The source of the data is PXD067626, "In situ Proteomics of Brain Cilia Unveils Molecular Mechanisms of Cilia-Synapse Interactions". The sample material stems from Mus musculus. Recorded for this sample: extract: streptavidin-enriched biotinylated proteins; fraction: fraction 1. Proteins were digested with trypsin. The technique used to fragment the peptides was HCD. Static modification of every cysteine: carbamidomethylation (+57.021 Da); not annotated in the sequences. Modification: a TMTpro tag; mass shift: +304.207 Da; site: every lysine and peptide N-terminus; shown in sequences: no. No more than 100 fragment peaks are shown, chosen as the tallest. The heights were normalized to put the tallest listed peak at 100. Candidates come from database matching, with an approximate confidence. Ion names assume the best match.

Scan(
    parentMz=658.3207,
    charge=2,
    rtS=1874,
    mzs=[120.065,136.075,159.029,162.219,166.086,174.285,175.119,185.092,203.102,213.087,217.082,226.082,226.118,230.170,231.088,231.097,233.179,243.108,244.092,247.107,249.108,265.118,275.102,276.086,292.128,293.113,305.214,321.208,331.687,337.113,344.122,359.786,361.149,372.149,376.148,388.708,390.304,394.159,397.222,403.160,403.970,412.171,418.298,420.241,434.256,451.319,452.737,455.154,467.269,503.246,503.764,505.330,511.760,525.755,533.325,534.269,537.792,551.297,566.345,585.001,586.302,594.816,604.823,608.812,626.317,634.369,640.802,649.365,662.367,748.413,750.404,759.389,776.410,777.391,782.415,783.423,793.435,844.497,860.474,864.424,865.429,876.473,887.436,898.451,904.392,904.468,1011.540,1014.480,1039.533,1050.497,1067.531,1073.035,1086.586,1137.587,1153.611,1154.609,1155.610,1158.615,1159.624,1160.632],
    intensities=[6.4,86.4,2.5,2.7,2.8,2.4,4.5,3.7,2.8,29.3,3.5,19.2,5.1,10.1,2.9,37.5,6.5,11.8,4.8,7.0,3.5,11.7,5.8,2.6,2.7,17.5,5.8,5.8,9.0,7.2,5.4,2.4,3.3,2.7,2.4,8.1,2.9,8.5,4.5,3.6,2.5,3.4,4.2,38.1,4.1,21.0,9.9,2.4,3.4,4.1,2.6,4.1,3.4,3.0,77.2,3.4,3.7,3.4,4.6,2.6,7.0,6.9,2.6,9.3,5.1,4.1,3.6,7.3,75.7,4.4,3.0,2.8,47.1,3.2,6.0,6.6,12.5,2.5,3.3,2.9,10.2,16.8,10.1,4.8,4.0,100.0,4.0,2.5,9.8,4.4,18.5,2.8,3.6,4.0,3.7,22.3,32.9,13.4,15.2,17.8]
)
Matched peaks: 120.07: y1; 249.11: y2; 412.17: y3; 420.24: b1; 533.33: b2; 662.37: b3; 776.41: b4; 904.47: b5; 1067.53: b6; 231.10: y2-H2O; 394.16: y3-H2O; 759.39: b4-NH3; 887.44: b5-NH3; 1050.50: b6-NH3; 505.33: a2; 634.37: a3; 748.41: a4; 876.47: a5; 1039.53: a6; 226.08: internal EN-H2O; 243.11: internal NQ; 244.09: internal EN; 265.12: internal YE-CO; 275.10: internal YE-H2O; 292.13: internal QY; 293.11: internal YE; 372.15: internal ENQ; 136.08: Y immonium; 305.21: intact tag
Possible sequences: {"DIENQYET": 0.99}
Modified residues: only the fixed ones
Formula: C50[13C]7H87N11[15N]2O22
From protein: Keratin, type I cytoskeletal 9 (KRT9, P35527)
Measured neutral mass: 1314.627 Da
Termini: one end was not made by the enzyme
Residues whose order the peaks leave open: none